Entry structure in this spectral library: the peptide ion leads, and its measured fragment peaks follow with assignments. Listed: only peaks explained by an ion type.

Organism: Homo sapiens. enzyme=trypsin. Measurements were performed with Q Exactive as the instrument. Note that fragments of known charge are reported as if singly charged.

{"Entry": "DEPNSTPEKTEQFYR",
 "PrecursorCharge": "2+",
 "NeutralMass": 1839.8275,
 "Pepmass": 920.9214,
 "mz_values": [136.08,175.12,184.11,202.08,212.10,217.08,227.10,245.08,281.12,299.13,355.20,400.18,543.21,613.31,649.82,693.34,742.35,843.39,863.40,971.49,1197.59,1298.63,1385.66,1482.68,1578.74,1596.76,1707.79,1840.83],
 "intensity_values": [2,6,1,2,17,5,2,5,6,7,2,2,1,3,1,2,5,12,1,9,100,13,6,2,9,69,4,37],
 "assignment": ["imm. Y","y1","int. PN-CO","int. NS","int. PN","a2","int. EP","b2","int. PNS-H2O","int. PNS","int. PEK","int. PNST","b5","y4","y10++","y11++","y5","y6","y14++","y7","y9","y10","y11","y12-NH3","y13-H2O","y13","y14-H2O","precursor"]}
Probability correct: 0.99

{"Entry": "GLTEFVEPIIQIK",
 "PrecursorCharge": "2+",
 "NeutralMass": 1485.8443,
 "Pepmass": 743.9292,
 "mz_values": [120.08,129.10,130.09,143.12,147.11,171.11,183.15,203.10,211.14,213.09,219.15,229.12,231.10,242.15,247.14,249.12,254.15,260.20,272.16,277.12,324.23,326.17,355.23,370.24,371.23,373.21,376.18,378.16,383.19,388.25,401.20,439.25,452.28,501.34,520.27,530.26,548.27,565.37,614.42,629.33,711.47,822.50,840.52,939.58,1086.65,1215.69],
 "intensity_values": [11,4,4,34,10,27,9,14,13,12,11,4,33,13,7,3,37,11,25,6,9,4,7,12,17,6,6,17,23,24,8,4,32,30,4,10,4,14,4,5,100,25,43,50,37,5],
 "assignment": ["imm. F","y1-H2O","y1-NH3","a2","y1","b2","int. PI-CO","int. TE-CO","int. PI","int. TE-H2O","int. FV-CO","int. VE","int. TE","int. IQ","int. FV","int. EF-CO","b3-H2O","y2","b3","int. EF","int. PII","int. VEP","int. IIQ","y3-H2O","y3-NH3","a4","int. EFV","int. TEF","b4-H2O","y3","b4","int. VEPI","int. PIIQ","y4","a5","b5-H2O","b5","int. PIIQI","y5","b6-H2O","y6","y7-H2O","y7","y8","y9","y10"]}
Probability correct: 0.99

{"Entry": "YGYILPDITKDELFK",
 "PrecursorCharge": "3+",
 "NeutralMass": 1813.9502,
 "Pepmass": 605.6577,
 "mz_values": [120.08,129.10,130.09,136.08,147.11,187.14,193.10,199.18,213.09,215.14,221.09,227.17,277.15,294.18,326.17,334.17,384.15,486.25,536.31,554.79,651.35,659.86,779.42,880.47,993.55,1108.59,1205.64],
 "intensity_values": [6,8,5,100,8,6,9,9,10,1,16,2,6,6,2,10,5,2,3,2,2,7,3,6,2,3,41],
 "assignment": ["imm. F","y1-H2O","y1-NH3","imm. Y","y1","int. IT-CO","a2","int. IL-CO","int. PD","int. IT","b2","int. IL","y2-NH3","y2","y5++","int. GYI","b3","int. KDEL","y4","y9++","y5","y11++","y6","y7","y8","y9","y10"]}
Probability correct: 0.99